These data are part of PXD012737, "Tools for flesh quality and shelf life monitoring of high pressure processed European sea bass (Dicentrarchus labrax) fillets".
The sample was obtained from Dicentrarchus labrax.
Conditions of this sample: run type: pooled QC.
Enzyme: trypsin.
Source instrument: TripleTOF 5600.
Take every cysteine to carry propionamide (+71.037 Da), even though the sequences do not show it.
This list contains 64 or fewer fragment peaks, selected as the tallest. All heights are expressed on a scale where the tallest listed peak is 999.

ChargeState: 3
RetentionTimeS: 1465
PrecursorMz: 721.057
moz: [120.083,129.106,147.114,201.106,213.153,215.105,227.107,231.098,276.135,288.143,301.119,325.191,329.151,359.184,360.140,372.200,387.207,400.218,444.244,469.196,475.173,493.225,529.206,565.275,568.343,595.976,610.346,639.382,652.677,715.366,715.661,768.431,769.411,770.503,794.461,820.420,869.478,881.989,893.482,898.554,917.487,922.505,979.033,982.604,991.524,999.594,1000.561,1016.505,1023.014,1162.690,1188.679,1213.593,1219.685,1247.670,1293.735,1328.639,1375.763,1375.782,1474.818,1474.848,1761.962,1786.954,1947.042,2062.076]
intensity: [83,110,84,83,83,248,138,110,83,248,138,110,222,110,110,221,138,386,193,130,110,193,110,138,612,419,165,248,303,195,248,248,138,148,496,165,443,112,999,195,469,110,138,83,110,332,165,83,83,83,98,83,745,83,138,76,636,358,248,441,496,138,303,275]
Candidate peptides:
* VDNACLVGVGYTQTLRPGVK (90%)
Modifications: only the fixed ones
Molecular formula: C94H157N27O29S
Bond coverage: 12 of 19
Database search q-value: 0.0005
Species: Dicentrarchus labrax
Residues whose order the peaks leave open: G8-V9, G10-Y11, T14-V19
Explained peaks: 147.114 -> y1+, 215.105 -> b2+, 329.151 -> b3+, 387.207 -> internal-CLV, 444.244 -> internal-TQTL, 610.346 -> y11++, 715.366 -> p-NH3+++, 770.503 -> y7+, 794.461 -> y15++, 898.554 -> y8+, 999.594 -> y9+, 1023.014 -> y19-NH3++, 1219.685 -> y11+, 1375.763 -> y13+, 1474.848 -> y14+, 1761.962 -> y16+, 1947.042 -> y18+, 2062.076 -> y19+